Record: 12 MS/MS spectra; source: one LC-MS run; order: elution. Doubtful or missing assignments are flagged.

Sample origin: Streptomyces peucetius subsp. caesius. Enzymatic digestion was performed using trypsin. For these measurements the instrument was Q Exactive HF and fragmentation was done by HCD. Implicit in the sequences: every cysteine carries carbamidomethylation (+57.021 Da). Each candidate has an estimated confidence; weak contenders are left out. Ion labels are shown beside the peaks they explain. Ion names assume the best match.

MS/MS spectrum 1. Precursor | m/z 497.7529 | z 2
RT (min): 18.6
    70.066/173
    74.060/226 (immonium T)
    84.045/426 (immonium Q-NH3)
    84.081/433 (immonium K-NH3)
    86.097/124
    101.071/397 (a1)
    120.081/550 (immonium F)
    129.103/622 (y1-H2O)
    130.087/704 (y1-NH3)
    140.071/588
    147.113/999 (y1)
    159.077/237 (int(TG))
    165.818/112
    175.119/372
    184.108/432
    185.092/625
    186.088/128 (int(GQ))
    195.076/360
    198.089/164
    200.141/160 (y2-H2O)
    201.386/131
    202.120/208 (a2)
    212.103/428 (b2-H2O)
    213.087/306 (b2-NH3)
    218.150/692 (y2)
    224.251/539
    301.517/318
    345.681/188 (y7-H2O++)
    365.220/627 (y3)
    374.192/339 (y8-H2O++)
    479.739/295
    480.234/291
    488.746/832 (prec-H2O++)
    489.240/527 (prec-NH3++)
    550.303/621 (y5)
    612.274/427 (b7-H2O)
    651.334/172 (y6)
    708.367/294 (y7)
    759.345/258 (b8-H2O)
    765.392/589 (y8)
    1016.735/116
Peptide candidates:
* QTGGTGQFAK - secure
Modifications: none
Taxon: Streptomyces peucetius
Measured neutral mass: 993.491 Da
Stretches of unproven order: Q1-T2, G6-Q7

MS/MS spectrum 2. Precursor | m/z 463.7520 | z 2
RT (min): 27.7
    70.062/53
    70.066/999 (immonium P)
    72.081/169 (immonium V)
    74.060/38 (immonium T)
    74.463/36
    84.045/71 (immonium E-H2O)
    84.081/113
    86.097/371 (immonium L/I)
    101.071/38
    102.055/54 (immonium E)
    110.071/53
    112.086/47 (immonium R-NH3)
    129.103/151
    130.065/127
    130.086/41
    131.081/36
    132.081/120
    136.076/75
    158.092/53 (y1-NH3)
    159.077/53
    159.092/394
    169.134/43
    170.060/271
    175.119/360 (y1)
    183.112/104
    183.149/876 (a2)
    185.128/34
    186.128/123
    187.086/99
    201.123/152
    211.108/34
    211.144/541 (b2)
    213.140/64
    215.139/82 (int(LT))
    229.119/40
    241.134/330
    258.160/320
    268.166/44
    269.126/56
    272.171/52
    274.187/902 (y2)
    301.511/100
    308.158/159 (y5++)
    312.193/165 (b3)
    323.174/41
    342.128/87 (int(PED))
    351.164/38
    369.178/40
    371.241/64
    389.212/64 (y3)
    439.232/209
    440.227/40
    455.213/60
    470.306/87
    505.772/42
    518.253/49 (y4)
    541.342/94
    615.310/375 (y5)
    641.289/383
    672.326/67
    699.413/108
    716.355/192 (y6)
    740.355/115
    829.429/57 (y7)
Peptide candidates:
* PLTPEDVR - secure
Modifications: none
Taxon: Streptomyces peucetius
Measured neutral mass: 925.489 Da
Stretches of unproven order: none

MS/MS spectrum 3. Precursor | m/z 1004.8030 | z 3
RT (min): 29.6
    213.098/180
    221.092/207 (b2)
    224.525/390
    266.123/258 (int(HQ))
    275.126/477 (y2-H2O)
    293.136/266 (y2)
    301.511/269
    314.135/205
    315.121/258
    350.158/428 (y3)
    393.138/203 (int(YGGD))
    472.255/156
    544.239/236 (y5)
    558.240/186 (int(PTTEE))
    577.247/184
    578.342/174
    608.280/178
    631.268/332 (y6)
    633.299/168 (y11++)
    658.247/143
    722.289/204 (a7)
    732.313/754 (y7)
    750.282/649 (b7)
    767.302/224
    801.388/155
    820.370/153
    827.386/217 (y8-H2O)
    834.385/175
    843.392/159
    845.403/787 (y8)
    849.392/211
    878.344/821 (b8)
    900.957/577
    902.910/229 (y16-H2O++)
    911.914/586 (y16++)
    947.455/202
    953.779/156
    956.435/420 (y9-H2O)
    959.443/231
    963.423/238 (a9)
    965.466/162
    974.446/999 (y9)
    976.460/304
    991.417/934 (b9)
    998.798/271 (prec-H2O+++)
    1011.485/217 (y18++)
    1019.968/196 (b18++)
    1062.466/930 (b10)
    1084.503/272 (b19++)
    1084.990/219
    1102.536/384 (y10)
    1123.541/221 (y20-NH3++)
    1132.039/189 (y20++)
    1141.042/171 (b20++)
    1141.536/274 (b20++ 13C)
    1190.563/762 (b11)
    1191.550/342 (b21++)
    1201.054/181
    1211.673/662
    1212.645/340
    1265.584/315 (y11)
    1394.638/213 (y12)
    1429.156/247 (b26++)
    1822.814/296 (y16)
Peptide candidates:
* GYYGGDHQIAKPTTEEYKEITSGHGHH - secure
Modifications: none
Measured neutral mass: 3011.387 Da
Stretches of unproven order: G1-Y2, Y3-H7, P12-E15, G23-H24

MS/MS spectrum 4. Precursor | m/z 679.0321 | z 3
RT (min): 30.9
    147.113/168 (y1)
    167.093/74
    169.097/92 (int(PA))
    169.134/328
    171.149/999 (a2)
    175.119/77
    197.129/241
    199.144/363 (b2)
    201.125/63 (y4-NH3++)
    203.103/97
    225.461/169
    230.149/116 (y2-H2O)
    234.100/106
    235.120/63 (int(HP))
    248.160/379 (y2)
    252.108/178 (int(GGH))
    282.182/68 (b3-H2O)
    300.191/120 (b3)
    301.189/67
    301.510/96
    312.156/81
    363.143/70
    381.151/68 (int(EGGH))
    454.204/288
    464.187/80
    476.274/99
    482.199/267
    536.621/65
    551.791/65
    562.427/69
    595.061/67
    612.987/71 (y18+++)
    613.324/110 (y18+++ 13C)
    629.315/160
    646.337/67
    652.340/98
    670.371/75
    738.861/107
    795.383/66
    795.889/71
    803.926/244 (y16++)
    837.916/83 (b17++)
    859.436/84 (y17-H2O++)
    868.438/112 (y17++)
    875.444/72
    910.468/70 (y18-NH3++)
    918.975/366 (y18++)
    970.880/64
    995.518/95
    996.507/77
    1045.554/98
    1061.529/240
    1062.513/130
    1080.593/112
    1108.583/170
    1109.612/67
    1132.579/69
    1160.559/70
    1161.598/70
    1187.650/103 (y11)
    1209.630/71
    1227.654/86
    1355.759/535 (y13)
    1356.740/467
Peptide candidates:
* VVTEGGHPASGRPQLMGITK - probable
Modifications: none
Taxon: Streptomyces peucetius
Measured neutral mass: 2034.074 Da
Stretches of unproven order: G5-H7, P8-A9, S10-G17

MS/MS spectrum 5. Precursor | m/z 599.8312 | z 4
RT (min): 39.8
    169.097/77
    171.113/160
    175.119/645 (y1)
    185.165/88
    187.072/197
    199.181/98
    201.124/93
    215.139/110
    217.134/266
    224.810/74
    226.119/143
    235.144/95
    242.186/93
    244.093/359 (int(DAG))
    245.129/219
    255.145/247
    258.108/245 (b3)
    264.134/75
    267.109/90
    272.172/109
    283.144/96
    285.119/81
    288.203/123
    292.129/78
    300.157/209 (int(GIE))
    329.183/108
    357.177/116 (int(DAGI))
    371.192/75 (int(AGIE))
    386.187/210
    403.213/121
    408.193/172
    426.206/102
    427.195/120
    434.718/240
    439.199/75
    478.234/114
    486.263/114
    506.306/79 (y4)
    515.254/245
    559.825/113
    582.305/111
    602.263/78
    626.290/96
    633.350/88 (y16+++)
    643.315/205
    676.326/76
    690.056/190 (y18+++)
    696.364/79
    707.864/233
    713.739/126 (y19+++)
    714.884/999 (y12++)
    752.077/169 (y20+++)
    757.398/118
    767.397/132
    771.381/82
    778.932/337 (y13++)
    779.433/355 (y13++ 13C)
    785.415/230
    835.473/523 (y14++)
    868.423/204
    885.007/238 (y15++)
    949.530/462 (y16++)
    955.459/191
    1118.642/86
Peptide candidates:
* AADAGIEVLKPAKPRDEEFLAR - probable
Modifications: none
Measured neutral mass: 2395.296 Da
Stretches of unproven order: G5-I6, P11-E18, F19-A21

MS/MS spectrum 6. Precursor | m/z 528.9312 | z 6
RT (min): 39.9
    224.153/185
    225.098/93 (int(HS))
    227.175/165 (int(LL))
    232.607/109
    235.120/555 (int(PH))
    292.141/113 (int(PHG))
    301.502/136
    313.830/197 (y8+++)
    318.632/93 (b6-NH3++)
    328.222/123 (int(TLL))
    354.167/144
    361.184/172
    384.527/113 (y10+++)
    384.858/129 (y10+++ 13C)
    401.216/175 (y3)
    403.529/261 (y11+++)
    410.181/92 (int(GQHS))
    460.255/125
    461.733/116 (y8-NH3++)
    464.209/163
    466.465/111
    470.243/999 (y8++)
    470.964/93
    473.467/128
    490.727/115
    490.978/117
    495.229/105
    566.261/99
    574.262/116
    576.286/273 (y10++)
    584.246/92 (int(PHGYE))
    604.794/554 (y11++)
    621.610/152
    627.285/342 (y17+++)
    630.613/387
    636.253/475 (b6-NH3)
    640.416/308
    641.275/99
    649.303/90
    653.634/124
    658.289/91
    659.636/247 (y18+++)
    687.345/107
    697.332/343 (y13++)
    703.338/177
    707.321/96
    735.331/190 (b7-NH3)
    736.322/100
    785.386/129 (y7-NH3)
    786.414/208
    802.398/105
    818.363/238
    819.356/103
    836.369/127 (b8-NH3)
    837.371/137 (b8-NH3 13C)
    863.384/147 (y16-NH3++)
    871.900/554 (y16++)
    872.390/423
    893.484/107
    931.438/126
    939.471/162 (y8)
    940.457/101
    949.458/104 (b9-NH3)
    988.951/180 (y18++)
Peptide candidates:
* WGQHSGVTLLLPHGYEGQGPDHSSARPER - probable
Modifications: none
Taxon: Streptomyces peucetius
Measured neutral mass: 3167.544 Da
Stretches of unproven order: W1-L11, G14-E16, G17-Q18, P20-D21, H22-R26, P27-R29

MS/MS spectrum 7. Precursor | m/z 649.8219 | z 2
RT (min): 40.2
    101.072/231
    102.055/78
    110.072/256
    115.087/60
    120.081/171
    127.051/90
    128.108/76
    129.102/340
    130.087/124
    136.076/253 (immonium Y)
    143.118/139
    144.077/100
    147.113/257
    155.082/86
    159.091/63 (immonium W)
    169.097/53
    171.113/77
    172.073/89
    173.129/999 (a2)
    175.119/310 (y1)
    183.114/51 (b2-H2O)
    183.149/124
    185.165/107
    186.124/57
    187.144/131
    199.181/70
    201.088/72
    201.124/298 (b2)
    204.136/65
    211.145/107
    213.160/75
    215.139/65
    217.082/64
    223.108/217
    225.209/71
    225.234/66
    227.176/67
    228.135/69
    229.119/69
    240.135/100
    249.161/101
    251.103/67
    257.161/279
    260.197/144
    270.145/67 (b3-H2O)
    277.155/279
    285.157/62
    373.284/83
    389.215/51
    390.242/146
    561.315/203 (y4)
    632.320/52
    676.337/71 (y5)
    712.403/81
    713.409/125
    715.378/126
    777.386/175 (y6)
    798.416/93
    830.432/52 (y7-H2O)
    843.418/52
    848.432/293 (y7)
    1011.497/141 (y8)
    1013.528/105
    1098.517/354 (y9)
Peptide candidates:
* TVSYATDVTWR - secure
Modifications: none
Measured neutral mass: 1297.629 Da
Stretches of unproven order: T1-V2, V8-W10

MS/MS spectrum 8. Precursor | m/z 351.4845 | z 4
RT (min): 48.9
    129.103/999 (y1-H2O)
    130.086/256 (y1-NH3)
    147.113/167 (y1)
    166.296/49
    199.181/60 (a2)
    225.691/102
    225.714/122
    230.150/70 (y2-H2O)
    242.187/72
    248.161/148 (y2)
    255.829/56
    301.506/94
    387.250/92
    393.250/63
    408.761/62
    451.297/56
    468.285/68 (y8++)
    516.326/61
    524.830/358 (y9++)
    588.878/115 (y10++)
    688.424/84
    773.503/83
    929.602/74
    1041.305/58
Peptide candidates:
* ILKIFRITGLTK - probable
Modifications: none
Taxon: Streptomyces peucetius
Measured neutral mass: 1401.909 Da
Stretches of unproven order: F5-L10

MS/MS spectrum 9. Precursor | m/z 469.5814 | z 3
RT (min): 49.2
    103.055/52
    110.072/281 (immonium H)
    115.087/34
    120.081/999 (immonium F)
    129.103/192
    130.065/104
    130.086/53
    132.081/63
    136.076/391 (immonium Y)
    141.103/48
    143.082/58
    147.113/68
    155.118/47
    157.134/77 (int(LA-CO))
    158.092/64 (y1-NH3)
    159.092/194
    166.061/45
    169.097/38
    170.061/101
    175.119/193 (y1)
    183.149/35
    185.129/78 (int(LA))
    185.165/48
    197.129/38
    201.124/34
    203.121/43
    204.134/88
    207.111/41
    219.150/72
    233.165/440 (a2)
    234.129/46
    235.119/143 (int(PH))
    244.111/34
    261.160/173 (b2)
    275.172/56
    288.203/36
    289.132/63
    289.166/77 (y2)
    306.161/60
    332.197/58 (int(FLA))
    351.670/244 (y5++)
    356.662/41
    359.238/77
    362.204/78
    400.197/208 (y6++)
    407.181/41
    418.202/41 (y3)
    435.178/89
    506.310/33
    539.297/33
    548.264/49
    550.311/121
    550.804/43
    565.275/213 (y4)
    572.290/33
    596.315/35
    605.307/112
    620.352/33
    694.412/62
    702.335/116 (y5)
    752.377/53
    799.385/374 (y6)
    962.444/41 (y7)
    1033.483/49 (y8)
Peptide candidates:
* LFLAYPHFENR - secure
Modifications: none
Measured neutral mass: 1405.722 Da
Stretches of unproven order: L1-F2

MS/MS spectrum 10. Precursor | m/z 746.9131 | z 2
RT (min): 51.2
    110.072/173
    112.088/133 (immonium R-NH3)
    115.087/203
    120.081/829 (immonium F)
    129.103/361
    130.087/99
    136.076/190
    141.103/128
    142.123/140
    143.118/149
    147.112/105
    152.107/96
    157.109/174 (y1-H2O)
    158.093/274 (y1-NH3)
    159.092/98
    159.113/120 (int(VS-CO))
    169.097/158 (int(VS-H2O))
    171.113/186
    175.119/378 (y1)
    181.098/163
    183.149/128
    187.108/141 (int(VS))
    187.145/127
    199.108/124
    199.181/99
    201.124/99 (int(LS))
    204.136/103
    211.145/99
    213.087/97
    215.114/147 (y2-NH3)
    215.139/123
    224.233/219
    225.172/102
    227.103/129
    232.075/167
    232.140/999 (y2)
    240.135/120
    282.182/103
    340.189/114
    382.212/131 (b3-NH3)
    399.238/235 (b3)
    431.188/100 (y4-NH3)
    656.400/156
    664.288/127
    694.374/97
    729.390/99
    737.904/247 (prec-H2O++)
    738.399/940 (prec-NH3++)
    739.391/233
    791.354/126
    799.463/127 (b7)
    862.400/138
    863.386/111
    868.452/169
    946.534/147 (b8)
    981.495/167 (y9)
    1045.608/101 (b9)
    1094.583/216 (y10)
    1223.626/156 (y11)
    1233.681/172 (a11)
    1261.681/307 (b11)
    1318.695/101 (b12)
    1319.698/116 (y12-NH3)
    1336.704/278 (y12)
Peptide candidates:
* RLEILSSFVSEGR - secure
Modifications: none
Measured neutral mass: 1491.812 Da
Stretches of unproven order: L5-S7, S10-E11

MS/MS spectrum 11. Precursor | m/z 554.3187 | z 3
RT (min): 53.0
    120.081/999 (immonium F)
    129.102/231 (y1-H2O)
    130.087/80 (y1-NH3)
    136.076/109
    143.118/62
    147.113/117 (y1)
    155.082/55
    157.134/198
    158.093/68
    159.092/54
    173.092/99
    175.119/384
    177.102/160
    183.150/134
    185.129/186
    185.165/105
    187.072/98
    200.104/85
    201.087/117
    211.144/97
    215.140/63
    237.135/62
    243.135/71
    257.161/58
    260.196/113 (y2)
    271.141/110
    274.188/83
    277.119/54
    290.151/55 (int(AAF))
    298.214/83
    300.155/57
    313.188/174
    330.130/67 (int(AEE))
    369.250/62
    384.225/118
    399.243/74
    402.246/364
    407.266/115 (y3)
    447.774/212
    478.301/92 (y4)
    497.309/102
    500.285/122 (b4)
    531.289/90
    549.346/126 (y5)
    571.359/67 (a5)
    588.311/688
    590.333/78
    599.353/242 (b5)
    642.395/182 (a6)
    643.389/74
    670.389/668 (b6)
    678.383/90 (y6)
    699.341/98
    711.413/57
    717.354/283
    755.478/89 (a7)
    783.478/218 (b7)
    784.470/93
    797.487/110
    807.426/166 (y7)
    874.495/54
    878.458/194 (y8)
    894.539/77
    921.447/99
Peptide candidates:
* RIETVALAEEAAFLK - uncertain
* RIETVAIAEEAAFLK - uncertain
These differ only by I and L, which have the same mass.
Measured neutral mass: 1659.934 Da

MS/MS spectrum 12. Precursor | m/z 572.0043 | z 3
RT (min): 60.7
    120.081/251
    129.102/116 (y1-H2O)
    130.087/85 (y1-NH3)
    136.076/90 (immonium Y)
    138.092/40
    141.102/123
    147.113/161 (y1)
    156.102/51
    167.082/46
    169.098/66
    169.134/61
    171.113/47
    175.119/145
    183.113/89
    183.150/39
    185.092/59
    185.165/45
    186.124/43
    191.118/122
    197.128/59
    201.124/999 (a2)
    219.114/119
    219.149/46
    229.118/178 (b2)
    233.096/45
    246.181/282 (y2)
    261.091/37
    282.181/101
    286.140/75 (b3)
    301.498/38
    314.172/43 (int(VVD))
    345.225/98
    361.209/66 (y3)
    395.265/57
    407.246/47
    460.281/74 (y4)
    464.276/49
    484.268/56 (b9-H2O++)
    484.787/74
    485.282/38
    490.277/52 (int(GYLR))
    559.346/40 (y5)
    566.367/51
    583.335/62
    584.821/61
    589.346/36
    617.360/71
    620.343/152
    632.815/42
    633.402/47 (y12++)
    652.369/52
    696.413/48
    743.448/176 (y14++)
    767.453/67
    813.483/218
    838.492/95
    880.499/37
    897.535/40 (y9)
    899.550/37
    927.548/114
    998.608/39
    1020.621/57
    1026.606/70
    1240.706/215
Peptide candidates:
* DLGYLRVPAGLVVDVK - secure
Modifications: none
Taxon: Streptomyces peucetius
Measured neutral mass: 1712.991 Da
Stretches of unproven order: D1-L2, L5-V7, P8-L11